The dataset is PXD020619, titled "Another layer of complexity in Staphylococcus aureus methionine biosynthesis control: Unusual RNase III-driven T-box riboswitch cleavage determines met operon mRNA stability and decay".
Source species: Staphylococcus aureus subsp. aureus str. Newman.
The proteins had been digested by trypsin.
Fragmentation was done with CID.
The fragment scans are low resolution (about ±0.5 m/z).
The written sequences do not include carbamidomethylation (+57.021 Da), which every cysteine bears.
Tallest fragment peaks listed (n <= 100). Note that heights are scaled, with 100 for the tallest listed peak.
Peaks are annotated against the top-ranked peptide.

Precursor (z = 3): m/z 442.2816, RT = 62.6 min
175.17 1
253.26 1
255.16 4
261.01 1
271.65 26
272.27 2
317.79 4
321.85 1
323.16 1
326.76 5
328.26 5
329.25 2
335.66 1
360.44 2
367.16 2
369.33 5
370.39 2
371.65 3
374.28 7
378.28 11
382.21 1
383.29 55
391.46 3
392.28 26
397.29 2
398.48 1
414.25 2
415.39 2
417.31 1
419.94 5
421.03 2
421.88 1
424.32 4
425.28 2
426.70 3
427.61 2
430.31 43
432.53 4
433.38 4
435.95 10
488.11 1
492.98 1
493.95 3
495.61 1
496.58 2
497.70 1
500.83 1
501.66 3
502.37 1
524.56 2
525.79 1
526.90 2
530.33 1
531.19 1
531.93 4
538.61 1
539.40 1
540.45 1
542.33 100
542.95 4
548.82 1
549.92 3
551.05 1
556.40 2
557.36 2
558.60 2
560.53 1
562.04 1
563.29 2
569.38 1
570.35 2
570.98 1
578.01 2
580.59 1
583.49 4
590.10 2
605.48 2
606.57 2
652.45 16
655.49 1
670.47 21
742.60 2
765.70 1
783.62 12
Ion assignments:
m/z 542.33: y6
m/z 271.65: y6^2
m/z 328.26: y7^2
m/z 742.60: y8
m/z 383.29: b3
m/z 583.49: b5
m/z 670.47: b6
m/z 783.62: b7
m/z 392.28: b7^2
m/z 652.45: b6-H2O
Proposed sequence: RILLSSLPGAAVK
Chance of being right: 99%
Competing matches: none close
Mass error: -0.6 ppm
Matched intensity: 56%
Species: Staphylococcus aureus
Observed mass: 1323.823 Da
Order not fixed by the main ion series: R1-L3, L4-S5, P8-K13